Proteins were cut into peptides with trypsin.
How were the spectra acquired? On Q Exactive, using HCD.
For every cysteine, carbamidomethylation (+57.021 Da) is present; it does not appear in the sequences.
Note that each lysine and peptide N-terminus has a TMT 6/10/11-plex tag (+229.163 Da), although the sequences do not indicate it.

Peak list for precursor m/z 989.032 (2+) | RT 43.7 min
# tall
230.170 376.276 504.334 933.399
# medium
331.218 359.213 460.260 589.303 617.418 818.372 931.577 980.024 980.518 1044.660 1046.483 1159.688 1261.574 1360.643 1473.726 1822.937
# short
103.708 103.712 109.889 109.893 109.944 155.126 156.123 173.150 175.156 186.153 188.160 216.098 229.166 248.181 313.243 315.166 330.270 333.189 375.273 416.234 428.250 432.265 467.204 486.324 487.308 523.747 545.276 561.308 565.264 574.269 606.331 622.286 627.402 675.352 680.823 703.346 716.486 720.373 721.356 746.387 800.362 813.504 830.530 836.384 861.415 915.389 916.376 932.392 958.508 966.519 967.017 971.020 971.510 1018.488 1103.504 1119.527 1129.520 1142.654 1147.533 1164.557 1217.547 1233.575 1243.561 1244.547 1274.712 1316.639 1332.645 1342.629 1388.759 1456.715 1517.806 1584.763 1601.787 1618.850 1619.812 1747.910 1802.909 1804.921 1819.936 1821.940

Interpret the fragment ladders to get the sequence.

Precursor: m/z 989.032; charge: 2+; neutral mass: 1976.049 Da.

y ions in order from the C-terminus, measured from water plus a proton (19.018):
y1 376.276: +357.258 = K(+229.16)
y2 504.334: +128.058 = Q
y3 617.418: +113.084 = L/I
y4 716.486: +99.068 = V
y5 830.530: +114.044 = N
y6 931.577: +101.047 = T
y7 1044.660: +113.083 = L/I
y8 1159.688: +115.028 = D
y9 1274.712: +115.024 = D
y10 1388.759: +114.047 = N
y11 1517.806: +129.047 = E
y12 1618.850: +101.044 = T
Intact peptide (MH+) less the final y ion: 358.21 = E with the terminal +229.16

b ions in order from the N-terminus, measured from a proton (1.007):
b1 359.213: +358.206 = E with the terminal +229.16
b2 460.260: +101.047 = T
b3 589.303: +129.043 = E
b4 703.346: +114.043 = N
b5 818.372: +115.026 = D
b6 933.399: +115.027 = D
b7 1046.483: +113.084 = L/I
b8 1147.533: +101.050 = T
b9 1261.574: +114.041 = N
b10 1360.643: +99.069 = V
b11 1473.726: +113.083 = L/I
b12 1601.787: +128.061 = Q
Mass difference, last b ion to MH+ minus H2O: 357.26 = K(+229.16)

The matching sequence is ETENDDLTNVIQK, which has a calculated mass of 1976.047 Da. The masses do not tell L from I, so that choice is not read from the ladders.

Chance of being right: 0.99
Marked peaks:
  216.098 int. TN
  230.170 tag ion
  315.166 int. TNV
  331.218 a1
  359.213 b1
  376.276 y1
  428.250 int. LTNV
  432.265 a2
  460.260 b2
  486.324 y2-H2O
  487.308 y2-NH3
  504.334 y2
  561.308 a3
  589.303 b3
  617.418 y3
  675.352 a4
  703.346 b4
  716.486 y4
  800.362 b5-H2O
  813.504 y5-NH3
  818.372 b5
  830.530 y5
  915.389 b6-H2O
  916.376 b6-NH3
  931.577 y6
  933.399 b6
  980.024 precursor-H2O²⁺
  980.518 precursor-NH3²⁺
  1018.488 a7
  1044.660 y7
  1046.483 b7
  1129.520 b8-H2O
  1142.654 y8-NH3
  1147.533 b8
  1159.688 y8
  1233.575 a9
  1243.561 b9-H2O
  1244.547 b9-NH3
  1261.574 b9
  1274.712 y9
  1332.645 a10
  1342.629 b10-H2O
  1360.643 b10
  1388.759 y10
  1473.726 b11
  1517.806 y11
  1584.763 b12-NH3
  1601.787 b12
  1618.850 y12